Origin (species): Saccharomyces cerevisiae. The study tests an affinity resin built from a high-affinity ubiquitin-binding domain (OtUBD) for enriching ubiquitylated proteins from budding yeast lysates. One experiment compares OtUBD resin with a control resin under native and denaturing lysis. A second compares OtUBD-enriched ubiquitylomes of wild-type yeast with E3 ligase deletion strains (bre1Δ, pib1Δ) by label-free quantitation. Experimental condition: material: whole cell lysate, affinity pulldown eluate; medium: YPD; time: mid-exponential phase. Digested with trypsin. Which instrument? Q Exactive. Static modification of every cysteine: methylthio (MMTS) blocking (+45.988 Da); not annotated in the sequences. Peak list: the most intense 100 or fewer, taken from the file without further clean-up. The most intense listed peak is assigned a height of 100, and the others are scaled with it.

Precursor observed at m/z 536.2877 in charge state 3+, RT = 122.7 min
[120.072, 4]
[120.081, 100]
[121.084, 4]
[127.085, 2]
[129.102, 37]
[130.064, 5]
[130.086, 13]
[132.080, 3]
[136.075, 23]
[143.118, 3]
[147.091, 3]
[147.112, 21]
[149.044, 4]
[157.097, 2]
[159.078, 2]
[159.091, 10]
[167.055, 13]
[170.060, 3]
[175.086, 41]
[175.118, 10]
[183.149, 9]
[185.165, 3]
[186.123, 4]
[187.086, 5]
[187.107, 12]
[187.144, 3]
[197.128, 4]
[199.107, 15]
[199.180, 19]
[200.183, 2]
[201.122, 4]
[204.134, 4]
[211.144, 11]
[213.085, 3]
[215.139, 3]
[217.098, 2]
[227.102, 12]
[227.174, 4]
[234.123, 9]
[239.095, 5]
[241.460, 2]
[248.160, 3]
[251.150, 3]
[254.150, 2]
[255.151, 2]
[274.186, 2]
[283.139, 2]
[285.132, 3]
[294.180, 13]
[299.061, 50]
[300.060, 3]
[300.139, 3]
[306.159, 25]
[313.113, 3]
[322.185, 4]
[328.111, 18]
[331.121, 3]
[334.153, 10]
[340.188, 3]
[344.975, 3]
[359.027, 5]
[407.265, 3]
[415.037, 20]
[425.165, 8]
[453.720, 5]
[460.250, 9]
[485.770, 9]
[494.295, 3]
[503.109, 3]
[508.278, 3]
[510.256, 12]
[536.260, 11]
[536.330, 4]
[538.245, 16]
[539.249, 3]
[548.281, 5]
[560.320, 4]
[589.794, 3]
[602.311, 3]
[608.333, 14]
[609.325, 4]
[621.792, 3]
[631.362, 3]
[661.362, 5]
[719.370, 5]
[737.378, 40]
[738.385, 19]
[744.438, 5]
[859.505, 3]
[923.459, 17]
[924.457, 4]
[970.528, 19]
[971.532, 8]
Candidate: PDDPLVPEIAHIYK
Estimated probability: 99%
PTMs: none
Elemental formula: C75H115N17O22
Monoisotopic mass: 1605.8403 Da
Precursor mass error: +0.6 ppm
Share of listed intensity explained: 23%
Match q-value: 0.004
Source protein: Ubiquitin-conjugating enzyme E2 4 (UBC4, P15731)
Position in protein: 116-129
Organism: Saccharomyces cerevisiae
Observed mass: 1605.841 Da
Cleavage: one end was not made by the enzyme
Order taken from the database: P1-D2, P7-E8, H11-Y13
Peaks accounted for:
129.102: y1-H2O
130.086: y1-NH3
136.075: immonium Y
147.112: y1
213.085: b2
328.111: b3
425.165: b4
485.770: y8²⁺
510.256: a5
538.245: b5
539.249: b5 M+1
560.320: y4
631.362: y5
744.438: y6
970.528: y8
971.532: y8 M+1